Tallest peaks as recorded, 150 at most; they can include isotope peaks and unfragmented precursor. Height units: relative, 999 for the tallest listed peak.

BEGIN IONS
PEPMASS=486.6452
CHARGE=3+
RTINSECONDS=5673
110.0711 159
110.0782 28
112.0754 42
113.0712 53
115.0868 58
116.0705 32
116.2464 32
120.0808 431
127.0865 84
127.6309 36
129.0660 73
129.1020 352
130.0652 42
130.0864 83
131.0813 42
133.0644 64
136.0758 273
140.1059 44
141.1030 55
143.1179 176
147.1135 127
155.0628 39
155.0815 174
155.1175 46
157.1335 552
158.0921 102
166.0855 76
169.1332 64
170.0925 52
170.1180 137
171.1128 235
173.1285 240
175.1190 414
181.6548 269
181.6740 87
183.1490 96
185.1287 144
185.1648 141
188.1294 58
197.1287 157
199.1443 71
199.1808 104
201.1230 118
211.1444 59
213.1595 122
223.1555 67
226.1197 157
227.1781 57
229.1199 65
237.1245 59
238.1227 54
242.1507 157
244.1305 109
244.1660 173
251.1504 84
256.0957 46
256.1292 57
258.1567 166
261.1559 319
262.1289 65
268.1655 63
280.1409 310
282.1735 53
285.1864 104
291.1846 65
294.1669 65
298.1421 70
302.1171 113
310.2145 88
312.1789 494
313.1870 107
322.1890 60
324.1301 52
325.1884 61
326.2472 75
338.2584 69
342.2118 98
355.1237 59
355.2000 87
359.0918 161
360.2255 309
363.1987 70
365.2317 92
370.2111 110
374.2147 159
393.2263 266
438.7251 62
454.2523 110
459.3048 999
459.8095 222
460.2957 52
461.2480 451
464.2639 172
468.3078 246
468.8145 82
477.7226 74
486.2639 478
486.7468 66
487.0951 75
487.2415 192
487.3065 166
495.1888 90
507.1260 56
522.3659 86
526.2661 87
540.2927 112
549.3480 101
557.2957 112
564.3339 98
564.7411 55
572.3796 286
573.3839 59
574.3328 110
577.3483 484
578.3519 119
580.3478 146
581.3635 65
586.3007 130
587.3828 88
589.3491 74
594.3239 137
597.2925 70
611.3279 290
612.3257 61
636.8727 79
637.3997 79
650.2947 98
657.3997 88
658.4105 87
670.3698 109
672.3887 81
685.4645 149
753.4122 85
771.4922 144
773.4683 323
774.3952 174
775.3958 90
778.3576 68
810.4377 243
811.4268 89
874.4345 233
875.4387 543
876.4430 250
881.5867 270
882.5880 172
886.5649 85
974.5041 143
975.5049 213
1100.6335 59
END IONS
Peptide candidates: {"ALAAHLPVILVVNK": 0.99}
Elemental formula: C69H120N18O16
Calculated monoisotopic mass: 1456.9130 Da
Precursor mass error: +0.5 ppm
Share of listed intensity explained: 25%
Bonds covered: 8 of 13
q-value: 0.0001
Protein: Large ribosomal subunit assembly factor BipA (typA, O06563)
Protein's organism: Mycobacterium tuberculosis
Precursor neutral mass: 1456.914 Da
Annotated peaks: {"110.07": "immonium H", "129.10": "y1-H2O", "130.09": "y1-NH3", "131.08": "y2²⁺", "147.11": "y1", "157.13": "a2", "185.13": "b2", "244.13": "y2-NH3", "261.16": "y2", "280.14": "int(AAH)", "310.21": "int(LPV)", "322.19": "int(AHL)", "326.25": "int(VIL)", "360.23": "y3", "393.23": "int(LAAH)", "464.26": "b5", "522.37": "int(PVILV)", "572.38": "y5", "573.38": "y5 isotope", "577.35": "b6", "578.35": "b6 isotope", "637.40": "y12²⁺", "685.46": "y6", "773.47": "b8", "881.59": "y8", "882.59": "y8 isotope"}
Probable second peptide in the scan: LGAAGLVTYALDHR/3 at m/z 486.27, with b2 171.11, y1 175.12, b3 242.15, y2 312.18, b4 313.19, b5 370.21, y4 540.29, y5 611.33, y6 774.40, y7 875.44, y8 974.50

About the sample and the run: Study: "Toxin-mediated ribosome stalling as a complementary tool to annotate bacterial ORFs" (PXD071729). Species: Mycobacterium tuberculosis H37Rv. The protease used was trypsin. Run on Orbitrap Eclipse.